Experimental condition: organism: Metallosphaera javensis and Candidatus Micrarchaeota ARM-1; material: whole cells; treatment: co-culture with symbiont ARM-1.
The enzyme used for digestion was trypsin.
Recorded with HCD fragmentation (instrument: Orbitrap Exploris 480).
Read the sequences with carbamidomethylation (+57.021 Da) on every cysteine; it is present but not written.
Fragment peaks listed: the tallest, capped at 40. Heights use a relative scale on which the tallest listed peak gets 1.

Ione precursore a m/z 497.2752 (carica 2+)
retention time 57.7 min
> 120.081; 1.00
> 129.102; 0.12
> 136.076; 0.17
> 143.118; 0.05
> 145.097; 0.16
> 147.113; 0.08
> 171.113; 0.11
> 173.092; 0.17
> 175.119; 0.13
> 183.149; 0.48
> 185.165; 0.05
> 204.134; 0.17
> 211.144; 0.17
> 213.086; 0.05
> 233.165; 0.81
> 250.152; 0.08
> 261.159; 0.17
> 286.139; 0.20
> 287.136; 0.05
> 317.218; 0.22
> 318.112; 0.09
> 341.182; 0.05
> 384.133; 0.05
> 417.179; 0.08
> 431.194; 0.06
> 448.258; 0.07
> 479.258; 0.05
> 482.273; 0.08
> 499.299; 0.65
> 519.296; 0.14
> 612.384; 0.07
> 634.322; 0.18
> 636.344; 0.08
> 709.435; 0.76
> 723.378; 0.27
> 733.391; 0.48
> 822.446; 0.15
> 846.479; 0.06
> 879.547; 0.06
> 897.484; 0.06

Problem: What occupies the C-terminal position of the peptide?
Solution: Lysine, written K.

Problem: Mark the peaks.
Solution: imm(F) 120.08 | y1-H2O 129.10 | int LG-CO 143.12 | y1 147.11 | int LG 171.11 | y2 204.13 | a2 233.17 | b2 261.16 | int VDA 286.14 | y3 317.22 | int DAM 318.11 | int VDAM 417.18 | int DAML 431.19 | y4 448.26 | y5 519.30 | y6 634.32 | y7 733.39 | y8 846.48

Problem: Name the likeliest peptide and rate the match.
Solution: FIVDAMLGK
Assignment confidence: 99%

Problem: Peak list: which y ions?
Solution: y1, y2, y3, y4, y5, y6, y7 and y8.

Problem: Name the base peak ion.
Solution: The ion observed at m/z 120.081 is imm(F). It represents the immonium ion of phenylalanine.